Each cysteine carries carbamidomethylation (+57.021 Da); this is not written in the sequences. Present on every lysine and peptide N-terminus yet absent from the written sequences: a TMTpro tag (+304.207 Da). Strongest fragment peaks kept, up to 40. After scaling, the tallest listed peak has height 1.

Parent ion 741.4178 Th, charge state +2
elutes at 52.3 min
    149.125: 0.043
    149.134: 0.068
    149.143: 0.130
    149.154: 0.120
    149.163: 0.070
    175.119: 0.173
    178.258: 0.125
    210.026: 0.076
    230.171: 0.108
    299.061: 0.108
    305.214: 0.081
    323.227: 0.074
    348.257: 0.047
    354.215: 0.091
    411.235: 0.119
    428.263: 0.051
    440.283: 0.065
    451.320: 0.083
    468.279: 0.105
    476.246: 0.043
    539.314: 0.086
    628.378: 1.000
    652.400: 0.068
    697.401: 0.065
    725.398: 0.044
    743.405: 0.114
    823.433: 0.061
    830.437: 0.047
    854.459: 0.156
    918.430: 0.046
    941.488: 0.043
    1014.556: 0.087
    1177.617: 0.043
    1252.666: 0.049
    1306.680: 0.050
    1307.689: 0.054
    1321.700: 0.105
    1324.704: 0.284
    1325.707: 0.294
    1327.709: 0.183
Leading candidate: YALSN[+0.9840]SIGPVR
Match confidence: high, 99%
Other contenders: none
Modifications: deamidation on N5
Calculated monoisotopic mass: 1480.8210 Da
Precursor mass error: +0.0 ppm
Intensity explained: 50%
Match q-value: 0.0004
Protein match: Nidogen-1 (Nid1, P10493)
Position in protein: 649-659
Order taken from the database: G8-V10
Fragment matches: y6 = 628.378, y1 = 175.119, b5 = 854.459, y4-NH3 = 411.235, y7 = 743.405, b1 = 468.279, y3-NH3 = 354.215, y10 = 1014.556, b2 = 539.314, intact tag = 305.214, b3 = 652.400, a1 = 440.283, y4 = 428.263, y8 = 830.437, y7-H2O = 725.398, b6 = 941.488

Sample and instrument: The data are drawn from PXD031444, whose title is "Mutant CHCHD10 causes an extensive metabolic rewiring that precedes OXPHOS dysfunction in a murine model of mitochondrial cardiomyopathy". Material from Mus musculus was analysed. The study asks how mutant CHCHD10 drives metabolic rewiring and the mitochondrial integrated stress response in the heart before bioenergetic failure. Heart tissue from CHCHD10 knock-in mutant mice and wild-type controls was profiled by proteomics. Conditions of this sample: material: heart. Digestion protease: trypsin. Instrument and fragmentation method: Orbitrap Fusion Lumos, HCD.